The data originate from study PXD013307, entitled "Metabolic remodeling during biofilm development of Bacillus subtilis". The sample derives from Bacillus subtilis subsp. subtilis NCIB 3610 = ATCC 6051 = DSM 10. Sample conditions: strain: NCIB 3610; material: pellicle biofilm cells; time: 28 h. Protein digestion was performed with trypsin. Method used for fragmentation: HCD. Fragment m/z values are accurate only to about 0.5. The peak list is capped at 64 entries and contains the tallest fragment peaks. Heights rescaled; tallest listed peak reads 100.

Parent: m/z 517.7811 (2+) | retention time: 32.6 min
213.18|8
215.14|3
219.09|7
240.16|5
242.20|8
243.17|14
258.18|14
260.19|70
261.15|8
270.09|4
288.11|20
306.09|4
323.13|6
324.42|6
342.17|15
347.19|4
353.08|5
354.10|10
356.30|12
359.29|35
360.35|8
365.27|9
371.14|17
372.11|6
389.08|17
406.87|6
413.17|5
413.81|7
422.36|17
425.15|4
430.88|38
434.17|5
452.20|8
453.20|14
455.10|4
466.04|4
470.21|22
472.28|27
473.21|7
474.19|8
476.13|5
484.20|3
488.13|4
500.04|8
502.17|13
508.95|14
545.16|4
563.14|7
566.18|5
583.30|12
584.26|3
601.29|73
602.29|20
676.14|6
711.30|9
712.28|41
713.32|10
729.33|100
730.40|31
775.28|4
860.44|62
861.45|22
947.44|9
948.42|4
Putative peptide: SSMQEIVIK (confident)
Modifications: none
Molecular formula: C44H79N11O15S
Calculated mass: 1033.5478 Da
Bond coverage: 7 of 8
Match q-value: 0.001
Stretches of unproven order: I8-K9
Peak annotations: 242.20 (y2-18), 243.17 (y2-17), 260.19 (y2), 288.11 (b3-18), 306.09 (b3), 342.17 (y3-17), 356.30 (y6-18(2+)), 359.29 (y3), 360.35 (y3 M+1), 365.27 (y6(2+)), 430.88 (y7(2+)), 434.17 (b4), 472.28 (y4), 473.21 (y4 M+1), 474.19 (y8(2+)), 508.95 (prec-18(2+)), 545.16 (b5-18), 563.14 (b5), 583.30 (y5-18), 601.29 (y5), 602.29 (y5 M+1), 676.14 (b6), 711.30 (y6-18), 729.33 (y6), 730.40 (y6 M+1), 775.28 (b7), 860.44 (y7), 861.45 (y7 M+1), 947.44 (y8), 948.42 (y8 M+1)